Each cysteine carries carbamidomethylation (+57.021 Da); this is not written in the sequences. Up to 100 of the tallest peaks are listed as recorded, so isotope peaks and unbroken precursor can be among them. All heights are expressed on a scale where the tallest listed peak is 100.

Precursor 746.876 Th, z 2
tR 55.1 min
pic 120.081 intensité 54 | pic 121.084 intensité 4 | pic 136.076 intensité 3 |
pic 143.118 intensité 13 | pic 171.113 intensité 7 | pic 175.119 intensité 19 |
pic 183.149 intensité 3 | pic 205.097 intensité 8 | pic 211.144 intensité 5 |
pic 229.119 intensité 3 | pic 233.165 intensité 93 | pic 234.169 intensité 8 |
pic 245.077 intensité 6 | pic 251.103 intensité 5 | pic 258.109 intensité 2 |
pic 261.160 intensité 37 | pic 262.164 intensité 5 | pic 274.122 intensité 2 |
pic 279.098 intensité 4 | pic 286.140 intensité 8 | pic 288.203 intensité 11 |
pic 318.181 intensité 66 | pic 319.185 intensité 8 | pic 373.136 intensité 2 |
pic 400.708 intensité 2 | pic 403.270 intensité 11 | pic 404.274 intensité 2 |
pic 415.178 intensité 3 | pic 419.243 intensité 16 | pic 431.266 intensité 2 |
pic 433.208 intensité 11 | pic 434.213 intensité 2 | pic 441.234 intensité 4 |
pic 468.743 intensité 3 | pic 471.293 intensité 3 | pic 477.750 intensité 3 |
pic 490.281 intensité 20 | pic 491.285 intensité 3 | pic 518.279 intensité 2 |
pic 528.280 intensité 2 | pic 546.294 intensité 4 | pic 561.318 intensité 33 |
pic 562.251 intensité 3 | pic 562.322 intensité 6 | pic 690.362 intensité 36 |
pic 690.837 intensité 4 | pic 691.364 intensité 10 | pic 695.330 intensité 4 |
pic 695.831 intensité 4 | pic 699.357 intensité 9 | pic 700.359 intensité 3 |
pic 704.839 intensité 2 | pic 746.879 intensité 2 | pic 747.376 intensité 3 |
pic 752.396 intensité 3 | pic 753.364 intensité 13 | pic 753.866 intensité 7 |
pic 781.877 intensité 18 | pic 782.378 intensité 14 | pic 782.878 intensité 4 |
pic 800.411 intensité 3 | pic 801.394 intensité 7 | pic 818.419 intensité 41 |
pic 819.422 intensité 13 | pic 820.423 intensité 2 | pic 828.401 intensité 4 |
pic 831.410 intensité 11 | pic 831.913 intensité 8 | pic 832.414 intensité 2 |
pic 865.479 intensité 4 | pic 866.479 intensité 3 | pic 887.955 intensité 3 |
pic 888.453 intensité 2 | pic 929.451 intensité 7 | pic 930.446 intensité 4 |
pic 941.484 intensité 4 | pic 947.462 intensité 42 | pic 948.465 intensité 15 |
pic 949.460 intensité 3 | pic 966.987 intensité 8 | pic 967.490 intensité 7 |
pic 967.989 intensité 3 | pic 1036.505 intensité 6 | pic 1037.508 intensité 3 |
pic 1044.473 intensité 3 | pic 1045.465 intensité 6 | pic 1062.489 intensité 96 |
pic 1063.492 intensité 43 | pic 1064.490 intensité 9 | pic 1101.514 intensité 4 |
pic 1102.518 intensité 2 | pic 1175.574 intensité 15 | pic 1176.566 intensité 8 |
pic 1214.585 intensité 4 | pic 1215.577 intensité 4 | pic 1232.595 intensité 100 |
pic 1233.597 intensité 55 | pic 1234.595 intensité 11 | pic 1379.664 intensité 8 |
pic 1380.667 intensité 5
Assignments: 1232.595 = y11+, 1062.489 = y9+, 233.165 = a2+, 318.181 = b3+, 1233.597 = y11+ 13C, 120.081 = immonium F, 1063.492 = y9+ 13C, 947.462 = y8+, 818.419 = y7+, 261.160 = b2+, 690.362 = y6+, 561.318 = y5+, 490.281 = y4+, 175.119 = y1+, 419.243 = y3+, 1175.574 = y10+, 948.465 = y8+ 13C, 819.422 = y7+ 13C, 143.118 = internal GL-CO, 288.203 = y2+, 403.270 = a4+, 433.208 = internal FGLD, 1234.595 = y11+ 13C2, 691.364 = y6+ 13C, 1064.490 = y9+ 13C2, 1379.664 = y12+, 319.185 = b3+ 13C, 234.169 = a2+ 13C, 286.140 = internal GLD, 205.097 = internal FG, 171.113 = internal GL, 929.451 = y8-H2O+, 801.394 = y7-NH3+, 245.077 = internal DE, 562.322 = y5+ 13C, 1045.465 = y9-NH3+, 262.164 = b2+ 13C, 1380.667 = y12+ 13C, 1215.577 = y11-NH3+, 546.294 = b5+, 1214.585 = y11-H2O+, 121.084 = immonium F 13C, 229.119 = internal LD, 1044.473 = y9-H2O+, 491.285 = y4+ 13C, 949.460 = y8+ 13C2, 747.376 = precursor++ 13C, 800.411 = y7-H2O+, 258.109 = internal EQ, 373.136 = internal DEQ, 404.274 = a4+ 13C, 274.122 = internal AAM, 400.708 = y7-H2O++, 746.879 = precursor++, 528.280 = b5-H2O+, 820.423 = y7+ 13C2, 434.213 = internal FGLD 13C, 431.266 = b4+
Assignment: LFGLDEQEAAMLR, probability 99%
Modifications: none; Bonds covered: 12 of 12; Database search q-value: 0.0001; Protein match: Sll1456 protein (sll1456, P73445); Taxon: Synechocystis sp.

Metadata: Sampled organism(s): Synechocystis sp. PCC 6803 substr. GT-I. The sample: strain: PCC 6803 substrain GT-I; material: cells; medium: BG-11; setting: turbidostat photobioreactor, artificial day-night light regime, 7% CO2. Protein digestion was performed with trypsin. How were the spectra acquired? On Q Exactive HF, using HCD.